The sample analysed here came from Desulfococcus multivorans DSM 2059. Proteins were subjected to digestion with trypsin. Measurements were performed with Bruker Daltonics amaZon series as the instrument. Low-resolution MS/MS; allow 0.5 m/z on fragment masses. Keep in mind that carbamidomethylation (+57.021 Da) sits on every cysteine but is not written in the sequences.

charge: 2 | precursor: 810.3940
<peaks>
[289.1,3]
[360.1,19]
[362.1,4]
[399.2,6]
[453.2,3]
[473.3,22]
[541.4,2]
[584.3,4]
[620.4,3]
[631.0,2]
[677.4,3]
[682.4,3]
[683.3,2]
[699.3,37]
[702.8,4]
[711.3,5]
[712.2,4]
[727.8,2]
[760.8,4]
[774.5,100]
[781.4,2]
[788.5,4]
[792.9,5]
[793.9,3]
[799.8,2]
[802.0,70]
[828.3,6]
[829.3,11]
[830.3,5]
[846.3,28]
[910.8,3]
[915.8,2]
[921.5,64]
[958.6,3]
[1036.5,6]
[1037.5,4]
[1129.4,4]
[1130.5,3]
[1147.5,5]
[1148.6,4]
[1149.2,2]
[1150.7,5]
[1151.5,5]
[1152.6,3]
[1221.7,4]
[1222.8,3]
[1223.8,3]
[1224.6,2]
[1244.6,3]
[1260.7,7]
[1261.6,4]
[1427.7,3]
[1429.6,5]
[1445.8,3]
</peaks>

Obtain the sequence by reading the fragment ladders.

A precursor at m/z 810.3940 with charge 2+ means a neutral mass of 1618.773 Da.

We read the y series from the C-terminus, starting from water plus a proton (19.018):
y2 289.1: +270.1 = perhaps N + R (order unknown)
y3 360.1: +71.0 = A
y4 473.3: +113.2 = L/I
y5 620.4: +147.1 = F
y6 677.4: +57.0 = G
y7 774.5: +97.1 = P
y8 921.5: +147.0 = F
y9 1036.5: +115.0 = D
y10 1150.7: +114.2 = N
y11 1221.7: +71.0 = A
Going from the last y ion to the whole peptide (MH+): 398.1 = unidentified residues

We read the b series from the N-terminus, starting from a proton (1.007):
b(n) 399.2: +398.2 = unidentified residues
b(n) 584.3: +185.1 = perhaps A + N, or G + K/Q (order unknown)
b(n) 699.3: +115.0 = D
b(n) 846.3: +147.0 = F
b(n) 1147.5: +301.2 = perhaps D + W (order unknown)
b(n) 1260.7: +113.2 = L/I
b(n) 1445.8: +185.1 = perhaps A + N, or G + K/Q (order unknown)
Whole peptide (MH+, less water) minus the last b ion: 156.0 = R

Joining the ladders at b 1445.8 and y 289.1: 114.1 = N

So far the sequence reads <398.2>ANDFPGFLANR, with masses in place of the unread parts. Read L as L or I.

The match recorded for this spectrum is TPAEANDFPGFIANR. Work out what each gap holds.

TPAE accounts for the 398.2 gap (calc. 398.180).
The whole peptide comes to 1618.774 Da, against 1618.773 measured.

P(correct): 99%
Matched peaks: 289.1 y2, 360.1 y3, 473.3 y4, 620.4 y5, 677.4 y6, 774.5 y7, 921.5 y8, 1036.5 y9, 1150.7 y10, 1221.7 y11, 399.2 b4, 584.3 b6, 699.3 b7, 846.3 b8, 1147.5 b11, 1260.7 b12, 1445.8 b14, 828.3 b8-H2O, 829.3 b8-NH3, 1129.4 b11-H2O, 1427.7 b14-H2O, 830.3 b8-NH3 isotope, 1037.5 y9 isotope, 1148.6 b11 isotope, 1222.8 y11 isotope, 1261.6 b12 isotope